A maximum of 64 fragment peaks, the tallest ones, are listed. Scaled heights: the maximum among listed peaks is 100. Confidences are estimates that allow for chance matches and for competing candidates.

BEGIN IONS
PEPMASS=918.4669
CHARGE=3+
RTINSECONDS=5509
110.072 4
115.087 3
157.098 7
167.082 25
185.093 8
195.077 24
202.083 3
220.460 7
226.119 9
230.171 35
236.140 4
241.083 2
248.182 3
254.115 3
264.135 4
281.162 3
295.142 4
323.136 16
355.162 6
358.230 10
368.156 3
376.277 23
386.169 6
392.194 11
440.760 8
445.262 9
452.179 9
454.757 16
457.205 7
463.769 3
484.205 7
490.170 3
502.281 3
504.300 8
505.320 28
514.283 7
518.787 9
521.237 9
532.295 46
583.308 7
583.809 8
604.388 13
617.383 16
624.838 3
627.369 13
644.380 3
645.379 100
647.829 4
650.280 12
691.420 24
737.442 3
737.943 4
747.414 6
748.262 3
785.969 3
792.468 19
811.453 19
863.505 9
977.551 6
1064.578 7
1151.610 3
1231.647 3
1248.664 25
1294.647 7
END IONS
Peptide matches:
1) [TMT6plex]-QSSLPS[Phospho]PQEELPSSNATSVEK[TMT6plex]: 0.99
Mods: a TMT 6/10/11-plex tag on the N-terminus, phosphorylation on S6 and a TMT 6/10/11-plex tag on K21
Chemical formula: C108[13C]8H192N27[15N]2O45P
Precursor error: +7.8 ppm
Source protein: ubiquitinyl hydrolase 1 (Usp35, M0QWN7)
Residues: 548-568
Protein's organism: Mus musculus
Observed mass: 2752.379 Da
Residues the ladder does not order: P5-L11
Assigned peaks: b4 = 645.38; b3 = 532.30; whole tag = 230.17; y2 = 505.32; int PS-H2O = 167.08; y10 = 1248.66; y4 = 691.42; y1 = 376.28; b6-H3PO4 = 811.45; y5 = 792.47; a4 = 617.38; y3 = 604.39; b4-H2O = 627.37; b1 = 358.23; int PQ = 226.12; b2 = 445.26; y6 = 863.51; a3 = 504.30; int PS = 185.09; b3-H2O = 514.28; b10-H3PO4 = 1294.65; int PQEE = 484.21; int PS-CO = 157.10; int PSSNA = 457.21; y8 = 1064.58; int PSSN = 386.17; y7 = 977.55; int PQE = 355.16; y10-NH3 = 1231.65; int SN = 202.08; y9 = 1151.61; int PS[Phospho]PQ = 490.17; y10(2+) = 624.84

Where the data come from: The sample is from Mus musculus. The sample: method: TMT labelled, phosphopeptide enrichment, LC-MS/MS. Proteolysis: trypsin. Fragmentation by HCD.